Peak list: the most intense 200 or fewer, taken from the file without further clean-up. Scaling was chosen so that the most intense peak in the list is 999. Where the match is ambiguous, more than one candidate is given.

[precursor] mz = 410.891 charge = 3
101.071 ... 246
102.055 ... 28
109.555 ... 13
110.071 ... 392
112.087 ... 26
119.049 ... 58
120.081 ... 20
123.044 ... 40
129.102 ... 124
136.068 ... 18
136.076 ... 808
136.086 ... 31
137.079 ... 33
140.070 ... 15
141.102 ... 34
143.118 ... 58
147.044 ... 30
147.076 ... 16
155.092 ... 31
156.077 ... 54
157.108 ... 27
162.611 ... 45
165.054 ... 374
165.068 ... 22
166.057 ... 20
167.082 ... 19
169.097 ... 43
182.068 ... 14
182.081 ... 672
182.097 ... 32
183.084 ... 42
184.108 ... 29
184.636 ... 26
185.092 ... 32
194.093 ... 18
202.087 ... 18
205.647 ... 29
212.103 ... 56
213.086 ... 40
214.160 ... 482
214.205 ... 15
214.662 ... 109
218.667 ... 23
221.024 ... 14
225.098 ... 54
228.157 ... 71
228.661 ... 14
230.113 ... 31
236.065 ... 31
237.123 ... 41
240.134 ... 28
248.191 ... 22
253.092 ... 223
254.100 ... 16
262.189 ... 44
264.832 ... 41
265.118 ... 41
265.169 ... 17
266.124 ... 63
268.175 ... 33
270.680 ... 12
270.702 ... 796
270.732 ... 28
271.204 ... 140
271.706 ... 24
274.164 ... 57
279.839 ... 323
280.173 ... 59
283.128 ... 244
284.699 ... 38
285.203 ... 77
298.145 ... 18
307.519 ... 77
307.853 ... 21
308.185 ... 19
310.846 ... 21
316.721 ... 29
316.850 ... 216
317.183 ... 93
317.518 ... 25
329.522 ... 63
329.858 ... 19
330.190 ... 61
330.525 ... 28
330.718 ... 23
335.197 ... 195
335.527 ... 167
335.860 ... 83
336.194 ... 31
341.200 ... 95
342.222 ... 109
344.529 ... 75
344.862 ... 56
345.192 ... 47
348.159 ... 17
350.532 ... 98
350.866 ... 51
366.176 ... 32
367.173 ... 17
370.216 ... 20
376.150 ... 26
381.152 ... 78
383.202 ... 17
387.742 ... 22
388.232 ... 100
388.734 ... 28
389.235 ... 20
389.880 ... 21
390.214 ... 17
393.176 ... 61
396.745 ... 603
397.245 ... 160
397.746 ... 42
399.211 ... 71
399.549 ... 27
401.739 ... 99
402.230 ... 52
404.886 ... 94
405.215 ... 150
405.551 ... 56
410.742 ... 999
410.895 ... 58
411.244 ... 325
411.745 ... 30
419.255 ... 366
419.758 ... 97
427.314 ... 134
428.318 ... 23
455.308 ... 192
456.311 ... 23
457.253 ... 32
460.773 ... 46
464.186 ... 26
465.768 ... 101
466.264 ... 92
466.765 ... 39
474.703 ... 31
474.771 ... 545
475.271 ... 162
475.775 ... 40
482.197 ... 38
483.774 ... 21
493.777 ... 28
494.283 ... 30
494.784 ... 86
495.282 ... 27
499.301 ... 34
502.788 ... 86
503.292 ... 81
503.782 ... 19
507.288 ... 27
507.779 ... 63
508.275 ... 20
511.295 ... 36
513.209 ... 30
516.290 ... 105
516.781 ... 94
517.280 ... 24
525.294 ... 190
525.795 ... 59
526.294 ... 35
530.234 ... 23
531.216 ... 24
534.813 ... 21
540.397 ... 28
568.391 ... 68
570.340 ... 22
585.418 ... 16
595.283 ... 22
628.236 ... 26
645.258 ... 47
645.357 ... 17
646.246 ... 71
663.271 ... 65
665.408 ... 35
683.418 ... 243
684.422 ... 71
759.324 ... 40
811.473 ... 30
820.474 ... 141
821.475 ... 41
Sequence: RKGLIDHQTY
Est. probability: 99%
Molecular formula: C54H87N17O16
Monoisotopic mass: 1229.6517 Da
Bonds covered: 8 of 9
Species: Homo sapiens
Neutral mass: 1229.651 Da
Order not shown by the fragments: R1-K2
Ions assigned:
y1 182.081
y2 283.128
y5 663.271
b2 285.203
b3 342.222
b4 455.308
b4++ 228.157
b5 568.391
b5++ 284.699
b6 683.418
b7 820.474
b8++ 474.771
b9++ 525.294
y2-H2O 265.118
y3-H2O 393.176
y4-H2O 530.234
y4-NH3 531.216
y5-H2O 645.258
y5-NH3 646.246
y6-NH3 759.324
b2-NH3 268.175
b3-H2O++ 162.611
b6-H2O 665.408
b7-H2O++ 401.739
b7-NH3++ 402.230
b8-H2O++ 465.768
b9-H2O++ 516.290
b9-NH3++ 516.781
a4 427.314
a5 540.397
precursor-H2O+++ 404.886
precursor-NH3+++ 405.215
internal QT-H2O 212.103
internal DH-CO 225.098
internal QT 230.113
internal DH 253.092
internal HQ 266.124
internal IDH 366.176
internal HQT 367.173
internal DHQ 381.152
internal DHQT 482.197
imm. Q 101.071
imm. H 110.071
imm. R-NH3 112.087
imm. Y 136.076
imm. Y isotope 137.079
y1 isotope 183.084
b4++ isotope 228.661
precursor-NH3+++ isotope 405.551
a4 isotope 428.318
b4 isotope 456.311
b8++ isotope 475.271
b8++ 2nd isotope 475.775
b9-NH3++ isotope 517.280
b9++ isotope 525.795
b9++ 2nd isotope 526.294
b6 isotope 684.422
b7 isotope 821.475

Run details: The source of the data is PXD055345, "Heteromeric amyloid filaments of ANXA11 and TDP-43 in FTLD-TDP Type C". The sample was sourced from Homo sapiens. Sample details: material: prefrontal cortex, sarkosyl-insoluble filament extract; clinical group: FTLD-TDP type C; extract: sarkosyl-insoluble, chymotrypsin digest; fraction: 2. Protease: chymotrypsin. MS/MS on Q Exactive Plus, fragmentation by HCD.